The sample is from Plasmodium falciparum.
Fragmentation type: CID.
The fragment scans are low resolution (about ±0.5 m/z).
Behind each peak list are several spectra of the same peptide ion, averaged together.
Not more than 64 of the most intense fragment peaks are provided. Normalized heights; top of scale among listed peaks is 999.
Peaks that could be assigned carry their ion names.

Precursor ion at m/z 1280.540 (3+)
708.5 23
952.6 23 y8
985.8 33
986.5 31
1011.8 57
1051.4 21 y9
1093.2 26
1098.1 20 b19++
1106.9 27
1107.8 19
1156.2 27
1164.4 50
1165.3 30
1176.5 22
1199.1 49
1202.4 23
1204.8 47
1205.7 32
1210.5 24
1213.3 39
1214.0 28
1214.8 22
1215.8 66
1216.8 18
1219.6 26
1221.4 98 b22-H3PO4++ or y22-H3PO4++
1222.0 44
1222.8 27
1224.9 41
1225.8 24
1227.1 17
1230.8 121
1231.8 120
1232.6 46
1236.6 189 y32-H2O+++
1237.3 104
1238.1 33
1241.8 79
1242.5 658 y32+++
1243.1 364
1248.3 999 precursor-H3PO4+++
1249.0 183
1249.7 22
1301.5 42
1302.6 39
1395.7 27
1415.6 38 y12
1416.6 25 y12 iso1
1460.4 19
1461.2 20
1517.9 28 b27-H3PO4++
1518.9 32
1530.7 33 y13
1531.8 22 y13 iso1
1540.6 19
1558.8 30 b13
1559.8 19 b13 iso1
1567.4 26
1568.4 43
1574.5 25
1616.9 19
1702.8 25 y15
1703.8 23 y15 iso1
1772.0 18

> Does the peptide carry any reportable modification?
Yes, this peptide carries phosphorylation on S18.

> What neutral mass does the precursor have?
By the relation M = (m/z − 1.00728) × 3, M is 3838.598 Da.

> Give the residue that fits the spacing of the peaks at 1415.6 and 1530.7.
The difference is 115.1, which corresponds to aspartate (D), residue mass 115.0.

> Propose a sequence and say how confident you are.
{"NTNYDNHNVNDKEGLNKS[+79.9663]GDDNSYVEDIYGNNK": "90%", "NT[+79.9663]NYDNHNVNDKEGLNKSGDDNSYVEDIYGNNK": "10%"}
These differ only in where the modification sits.

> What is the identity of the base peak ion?
The identity of the m/z 1248.3 peak is precursor-H3PO4+++: the whole peptide after loss of phosphoric acid.

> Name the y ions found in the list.
y8, y9, y12, y13, y15 and y32.

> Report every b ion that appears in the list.
b13 and b19.

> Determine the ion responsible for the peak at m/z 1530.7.
At m/z 1530.7: y13, corresponding to the last 13 residues (DNSYVEDIYGNNK), charge 1+.